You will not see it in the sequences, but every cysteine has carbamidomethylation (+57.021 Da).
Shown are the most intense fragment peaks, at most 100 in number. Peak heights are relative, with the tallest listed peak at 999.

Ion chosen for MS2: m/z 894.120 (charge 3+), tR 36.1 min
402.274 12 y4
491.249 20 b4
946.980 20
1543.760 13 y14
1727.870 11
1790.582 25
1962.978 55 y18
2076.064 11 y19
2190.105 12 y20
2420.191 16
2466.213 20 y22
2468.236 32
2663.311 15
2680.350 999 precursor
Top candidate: TLFENIAYGKPDATREEVEDAAIK (confidence 90%)
Molecular formula: C118H186N30O41 | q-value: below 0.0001 | Measured neutral mass: 2679.338 Da | Order not fixed by the main ion series: T1-L2, F3-E4, A7-K10, P11-D20, A21-K24

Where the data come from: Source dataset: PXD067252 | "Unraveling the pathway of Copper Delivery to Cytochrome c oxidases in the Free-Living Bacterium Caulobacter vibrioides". Biological source: Caulobacter vibrioides NA1000. Sample details: strain: NA1000; material: whole cells. The proteins were cleaved with trypsin. Instrument: timsTOF Pro.